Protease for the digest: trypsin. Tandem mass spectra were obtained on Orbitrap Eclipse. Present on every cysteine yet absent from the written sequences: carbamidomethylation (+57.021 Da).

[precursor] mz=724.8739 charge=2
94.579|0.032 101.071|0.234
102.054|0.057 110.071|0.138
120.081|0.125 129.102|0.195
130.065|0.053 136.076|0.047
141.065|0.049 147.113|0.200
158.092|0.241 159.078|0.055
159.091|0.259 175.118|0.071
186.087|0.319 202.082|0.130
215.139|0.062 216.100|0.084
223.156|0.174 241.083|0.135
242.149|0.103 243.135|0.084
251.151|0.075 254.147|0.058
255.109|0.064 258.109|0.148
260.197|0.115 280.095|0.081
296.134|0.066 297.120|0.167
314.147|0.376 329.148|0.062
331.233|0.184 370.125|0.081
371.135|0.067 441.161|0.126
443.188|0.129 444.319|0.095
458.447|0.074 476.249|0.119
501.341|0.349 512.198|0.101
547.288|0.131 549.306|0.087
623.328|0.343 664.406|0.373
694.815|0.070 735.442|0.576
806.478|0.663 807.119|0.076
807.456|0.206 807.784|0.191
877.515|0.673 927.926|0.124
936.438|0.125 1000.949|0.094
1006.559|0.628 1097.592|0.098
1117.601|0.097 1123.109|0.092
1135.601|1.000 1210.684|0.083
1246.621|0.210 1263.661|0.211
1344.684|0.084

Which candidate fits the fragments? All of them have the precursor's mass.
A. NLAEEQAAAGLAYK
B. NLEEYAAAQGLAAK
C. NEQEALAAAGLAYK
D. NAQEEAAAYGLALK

Choice D, NAQEEAAAYGLALK.

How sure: very strong, 99%
Annotated peaks:
Q immonium 101.071
E immonium 102.054
y1-H2O 129.102
Y immonium 136.076
y1 147.113
a2 158.092
b2 186.087
int(GLA) 242.149
int(QE) 258.109
y2 260.197
b3-H2O 296.134
b3-NH3 297.120
b3 314.147
int(AQE) 329.148
y3 331.233
b4 443.188
y4 444.319
y5 501.341
y12-H2O²⁺ 623.328
y6 664.406
y7 735.442
y8 806.478
y9 877.515
y10 1006.559
y11 1135.601
y12 1263.661